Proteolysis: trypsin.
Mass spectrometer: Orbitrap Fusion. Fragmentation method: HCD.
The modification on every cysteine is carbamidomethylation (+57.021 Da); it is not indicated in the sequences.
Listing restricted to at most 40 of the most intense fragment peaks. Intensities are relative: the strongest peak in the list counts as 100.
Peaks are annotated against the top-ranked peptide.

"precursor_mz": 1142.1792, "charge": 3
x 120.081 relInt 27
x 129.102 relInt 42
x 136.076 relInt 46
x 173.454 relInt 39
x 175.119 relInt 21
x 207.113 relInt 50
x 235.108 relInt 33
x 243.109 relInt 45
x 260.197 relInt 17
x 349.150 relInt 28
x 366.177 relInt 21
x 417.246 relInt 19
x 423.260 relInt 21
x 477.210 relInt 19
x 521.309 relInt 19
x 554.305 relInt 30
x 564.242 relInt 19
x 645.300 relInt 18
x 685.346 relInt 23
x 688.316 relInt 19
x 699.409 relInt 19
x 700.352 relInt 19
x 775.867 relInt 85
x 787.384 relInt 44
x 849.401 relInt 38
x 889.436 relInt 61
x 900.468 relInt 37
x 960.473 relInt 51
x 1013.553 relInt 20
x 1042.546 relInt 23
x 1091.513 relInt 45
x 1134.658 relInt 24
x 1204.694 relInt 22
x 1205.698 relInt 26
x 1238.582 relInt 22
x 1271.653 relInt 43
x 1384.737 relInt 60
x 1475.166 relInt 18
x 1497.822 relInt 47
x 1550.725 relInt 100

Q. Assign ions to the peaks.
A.
ion	m/z
y1	175.119
y3	417.246
y4	554.305
y5	685.346
y7	889.436
y8	960.473
y9	1091.513
y10	1238.582
y13	1550.725
y13^2+	775.867
y14^2+	849.401
b2	235.108
b3	349.150
b4	477.210
b5	564.242
b6-H2O	645.300
a2	207.113
int NQ	243.109
immonium F	120.081
immonium Y	136.076

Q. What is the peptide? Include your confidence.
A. AYNQSVNDYNNAIEMFPTNFMAGFMHLER [confident]

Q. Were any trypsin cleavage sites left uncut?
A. Missed sites: 0.

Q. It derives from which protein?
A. LemA protein (SMUL_3294, A0AA86E0Z2, Sulfurospirillum multivorans), residues 135 to 163.

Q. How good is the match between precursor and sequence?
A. Error +1.4 ppm vs. calculated m/z 1142.1776.

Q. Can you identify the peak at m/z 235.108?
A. The peak at m/z 235.108 belongs to b2, i.e. the first 2 residues (AY), charge 1+.